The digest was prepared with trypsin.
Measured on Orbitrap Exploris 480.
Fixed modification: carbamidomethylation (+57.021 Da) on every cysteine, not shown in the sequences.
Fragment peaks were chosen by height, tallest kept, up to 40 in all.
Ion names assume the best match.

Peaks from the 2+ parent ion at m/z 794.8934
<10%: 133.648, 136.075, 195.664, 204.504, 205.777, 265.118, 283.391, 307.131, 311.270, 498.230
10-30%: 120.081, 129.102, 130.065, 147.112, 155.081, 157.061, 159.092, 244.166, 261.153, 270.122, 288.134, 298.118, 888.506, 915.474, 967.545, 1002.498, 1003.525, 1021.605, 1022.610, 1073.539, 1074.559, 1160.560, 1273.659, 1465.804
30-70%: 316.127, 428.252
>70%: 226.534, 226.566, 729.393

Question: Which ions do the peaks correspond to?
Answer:
y1 +K: 147.112
y2 +P: 244.166
y4 +PS: 428.252
y7 +PGF: 729.393
y8 +W: 915.474
y9 +S: 1002.498
y10 +A: 1073.539
y11 +S: 1160.560
y12 +L: 1273.659
b2 +EW: 316.127
y1-18: 129.102
b2-18: 298.118
b4-18: 498.230
a2: 288.134
int. PG: 155.081
F immonium: 120.081
W immonium: 159.092

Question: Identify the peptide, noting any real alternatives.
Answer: EWLSASWPGFPSPK
Confidence: near certain
Not ruled out: nothing close

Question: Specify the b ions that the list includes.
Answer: b2.

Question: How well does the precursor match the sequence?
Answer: m/z calculated: 794.8934. Resulting error: 0.0 ppm.

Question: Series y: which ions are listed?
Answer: y1, y2, y4, y7, y8, y9, y10, y11 and y12.

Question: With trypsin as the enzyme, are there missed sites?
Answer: None.